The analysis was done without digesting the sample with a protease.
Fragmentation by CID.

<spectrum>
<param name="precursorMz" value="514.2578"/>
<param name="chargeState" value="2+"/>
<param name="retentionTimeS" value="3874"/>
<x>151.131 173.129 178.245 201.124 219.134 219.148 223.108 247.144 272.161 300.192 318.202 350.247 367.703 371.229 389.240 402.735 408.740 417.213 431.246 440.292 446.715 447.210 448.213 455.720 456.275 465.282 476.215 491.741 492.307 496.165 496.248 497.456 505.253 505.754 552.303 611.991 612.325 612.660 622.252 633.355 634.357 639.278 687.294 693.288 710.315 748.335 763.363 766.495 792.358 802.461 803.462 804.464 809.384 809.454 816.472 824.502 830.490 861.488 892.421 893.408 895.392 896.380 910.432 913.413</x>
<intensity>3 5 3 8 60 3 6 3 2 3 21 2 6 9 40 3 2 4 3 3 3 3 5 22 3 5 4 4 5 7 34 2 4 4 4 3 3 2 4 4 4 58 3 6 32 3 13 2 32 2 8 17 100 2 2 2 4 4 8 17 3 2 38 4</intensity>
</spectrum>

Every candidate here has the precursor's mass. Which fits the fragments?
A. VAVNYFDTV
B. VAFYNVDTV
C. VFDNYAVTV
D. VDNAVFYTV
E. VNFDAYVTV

Option: C; peptide: VFDNYAVTV. b and y ion matches: 3 for A, 3 for B, 10 for C, 3 for D and 7 for E.

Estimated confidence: very high
Peaks accounted for:
m/z 201.12: y2-H2O
m/z 219.13: y2
m/z 219.15: a2
m/z 247.14: b2
m/z 272.16: internal AVT
m/z 300.19: y3-H2O
m/z 318.20: y3
m/z 371.23: y4-H2O
m/z 389.24: y4
m/z 476.22: b4
m/z 505.25: precursor-H2O^2+
m/z 505.75: precursor-H2O^2+ M+1
m/z 552.30: y5
m/z 622.25: b5-NH3
m/z 639.28: b5
m/z 693.29: b6-NH3
m/z 710.32: b6
m/z 763.36: y7-H2O
m/z 792.36: b7-NH3
m/z 809.38: b7
m/z 892.42: b8-H2O
m/z 893.41: b8-NH3
m/z 910.43: b8